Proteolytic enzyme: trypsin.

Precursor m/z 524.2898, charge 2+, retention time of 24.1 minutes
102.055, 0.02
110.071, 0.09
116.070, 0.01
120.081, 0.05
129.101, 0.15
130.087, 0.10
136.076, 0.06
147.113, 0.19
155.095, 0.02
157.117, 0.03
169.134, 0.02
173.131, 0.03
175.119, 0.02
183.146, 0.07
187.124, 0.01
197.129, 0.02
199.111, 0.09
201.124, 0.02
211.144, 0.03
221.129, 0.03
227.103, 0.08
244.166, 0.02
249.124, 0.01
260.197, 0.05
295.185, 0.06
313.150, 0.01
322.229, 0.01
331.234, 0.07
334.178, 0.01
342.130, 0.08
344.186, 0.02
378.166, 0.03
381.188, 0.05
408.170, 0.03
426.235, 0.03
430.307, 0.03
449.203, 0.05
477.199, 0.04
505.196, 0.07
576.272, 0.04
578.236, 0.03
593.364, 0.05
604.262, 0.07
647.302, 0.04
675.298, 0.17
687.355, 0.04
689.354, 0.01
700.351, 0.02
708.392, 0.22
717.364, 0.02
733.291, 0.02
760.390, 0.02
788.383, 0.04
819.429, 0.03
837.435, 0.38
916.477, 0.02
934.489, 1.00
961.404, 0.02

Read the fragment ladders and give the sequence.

The precursor appears at m/z 524.2898 with charge 2+; its neutral mass is 1046.565 Da.

y ions read from the C-terminal end; the starting point is water plus a proton (19.018):
y1 147.113: +128.095 = K
y2 260.197: +113.084 = L/I
y3 331.234: +71.037 = A
y4 430.307: +99.073 = V
y5 593.364: +163.057 = Y
y6 708.392: +115.028 = D
y7 837.435: +129.043 = E
y8 934.489: +97.054 = P
From the end of the y ladder to the whole peptide (MH+): 113.08 = L/I

b ions, from the N-terminus, starting at a proton (1.007):
b2 211.144: +210.137 = maybe L/I + P; order not shown
b? 788.383: +577.239 = residues left unassigned
Last b ion to MH+ minus water: 241.18 = maybe K + L/I; order not shown

The spectrum matches LPEDYVAIK, whose calculated mass is 1046.565 Da. The ladders do not distinguish L from I.

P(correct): 99%
Labelled peaks: 102.055 immonium E | 129.101 y1-18 | 130.087 y1-17 | 136.076 immonium Y | 147.113 y1 | 211.144 b2 | 227.103 internal-PE | 260.197 y2 | 331.234 y3 | 334.178 internal-YVA | 342.130 internal-PED | 378.166 internal-DYV | 430.307 y4 | 449.203 internal-DYVA | 505.196 internal-PEDY | 593.364 y5 | 604.262 internal-PEDYV | 675.298 internal-PEDYVA | 708.392 y6 | 760.390 a7 | 788.383 b7 | 819.429 y7-18 | 837.435 y7 | 916.477 y8-18 | 934.489 y8